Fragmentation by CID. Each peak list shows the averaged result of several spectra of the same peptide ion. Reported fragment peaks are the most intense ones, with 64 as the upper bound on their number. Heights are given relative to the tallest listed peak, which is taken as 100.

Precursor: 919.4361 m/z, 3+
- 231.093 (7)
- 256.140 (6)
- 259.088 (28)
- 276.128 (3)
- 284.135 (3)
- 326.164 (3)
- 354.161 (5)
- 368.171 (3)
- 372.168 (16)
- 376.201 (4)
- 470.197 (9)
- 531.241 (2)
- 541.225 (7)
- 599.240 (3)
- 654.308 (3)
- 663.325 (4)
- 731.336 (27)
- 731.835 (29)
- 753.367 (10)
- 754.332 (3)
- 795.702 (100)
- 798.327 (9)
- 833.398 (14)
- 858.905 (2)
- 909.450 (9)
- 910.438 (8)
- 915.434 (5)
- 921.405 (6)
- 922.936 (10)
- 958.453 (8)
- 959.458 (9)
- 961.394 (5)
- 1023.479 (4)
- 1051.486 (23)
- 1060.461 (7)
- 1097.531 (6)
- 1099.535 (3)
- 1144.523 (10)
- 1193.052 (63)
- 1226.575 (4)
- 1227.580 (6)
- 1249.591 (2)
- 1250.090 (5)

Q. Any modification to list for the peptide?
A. Negative.

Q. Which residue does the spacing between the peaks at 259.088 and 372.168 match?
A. The residue mass of leucine or isoleucine (L/I) is 113.084, which matches the gap of 113.080.

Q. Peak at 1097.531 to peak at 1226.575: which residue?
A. Between the peaks lies a gap of 129.044, matching glutamate (E), for which the residue mass is 129.043.

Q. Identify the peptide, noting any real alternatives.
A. EEIPWGEAGAEYVVESTGVFTDKDK [very high]

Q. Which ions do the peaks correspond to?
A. [(231.09, "a2"), (256.14, "internal-PW-CO"), (259.09, "b2"), (284.14, "internal-PW"), (354.16, "b3-H2O"), (372.17, "b3"), (470.20, "internal-PWGE"), (541.23, "internal-PWGEA"), (663.33, "y12^2"), (753.37, "y6"), (795.70, "y22^3"), (833.40, "y23^3"), (858.91, "y15^2"), (909.45, "y8"), (910.44, "y8 iso1"), (922.94, "y17^2"), (958.45, "y18^2"), (1051.49, "y20^2"), (1097.53, "y10"), (1144.52, "y21^2"), (1193.05, "y22^2"), (1226.58, "y11"), (1227.58, "y11 iso1"), (1249.59, "y23^2"), (1250.09, "y23^2 iso1")]